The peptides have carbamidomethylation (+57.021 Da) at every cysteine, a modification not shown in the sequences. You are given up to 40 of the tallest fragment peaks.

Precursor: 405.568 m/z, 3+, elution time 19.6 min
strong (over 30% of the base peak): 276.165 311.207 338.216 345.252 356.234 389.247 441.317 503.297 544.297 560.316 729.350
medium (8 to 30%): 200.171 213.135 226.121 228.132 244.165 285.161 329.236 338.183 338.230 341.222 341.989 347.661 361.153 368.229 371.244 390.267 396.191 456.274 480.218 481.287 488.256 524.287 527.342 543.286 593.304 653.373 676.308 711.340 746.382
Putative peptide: KNILGEGNITR 99%
Calculated mass: 1213.6779 Da; Intensity explained: 45%; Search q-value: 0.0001; Protein: site-specific DNA-methyltransferase (adenine-specific) (hsdM, Q578W4); Organism: Brucella abortus
Fragment annotation:
560.316 → y5
338.216 → b3-H2O
276.165 → y2
503.297 → y4
729.350 → y7-NH3
356.234 → b3
389.247 → y3
543.286 → y5-NH3
341.222 → NIL internal
746.382 → y7
226.121 → b2-NH3
371.244 → y3-H2O

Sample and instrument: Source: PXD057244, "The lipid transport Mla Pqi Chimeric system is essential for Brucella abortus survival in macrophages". The specimen is from Brucella abortus. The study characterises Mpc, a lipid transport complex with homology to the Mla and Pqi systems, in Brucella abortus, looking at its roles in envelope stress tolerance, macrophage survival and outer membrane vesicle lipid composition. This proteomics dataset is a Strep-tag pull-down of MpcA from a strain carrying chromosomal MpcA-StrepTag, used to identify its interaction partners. Cells lysed with DDM buffer and sonicated; avidin blocking; MpcA-StrepTag affinity purification on MagStrep XT beads; FASP tryptic digestion; LC-MS/MS on a timsTOF Pro. Conditions of this sample: material: cell lysate; extract: Strep-tag affinity pull-down of MpcA (MagStrep XT beads). The peptides result from digestion with trypsin. MS/MS acquired on timsTOF Pro.